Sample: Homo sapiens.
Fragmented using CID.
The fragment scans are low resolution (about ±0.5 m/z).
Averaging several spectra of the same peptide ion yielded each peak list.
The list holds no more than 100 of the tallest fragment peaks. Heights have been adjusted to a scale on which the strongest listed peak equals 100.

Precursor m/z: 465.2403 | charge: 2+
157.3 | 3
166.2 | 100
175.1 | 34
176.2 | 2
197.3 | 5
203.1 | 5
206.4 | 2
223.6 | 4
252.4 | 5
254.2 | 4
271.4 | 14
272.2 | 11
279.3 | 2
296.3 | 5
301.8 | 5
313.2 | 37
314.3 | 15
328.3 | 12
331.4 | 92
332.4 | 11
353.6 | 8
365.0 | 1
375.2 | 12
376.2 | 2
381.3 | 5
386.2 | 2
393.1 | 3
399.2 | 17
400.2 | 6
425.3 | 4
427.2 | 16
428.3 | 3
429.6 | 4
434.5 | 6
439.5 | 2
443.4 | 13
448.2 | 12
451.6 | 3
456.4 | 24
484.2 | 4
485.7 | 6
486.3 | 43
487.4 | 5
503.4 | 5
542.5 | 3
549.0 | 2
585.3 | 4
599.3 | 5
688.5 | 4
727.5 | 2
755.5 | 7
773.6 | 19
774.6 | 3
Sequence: SCHTGLRR
Confidence in the match: 90%
PTMs: none
Matched intensity: 42%
Organism: Homo sapiens
Peak identities:
y1	175.1
y2	331.4
b3	328.3
b5	486.3
b6	599.3
b7	755.5
y1-18	157.3
y2-18	313.2
a7	727.5
p-18^2	456.4
b5 iso1	487.4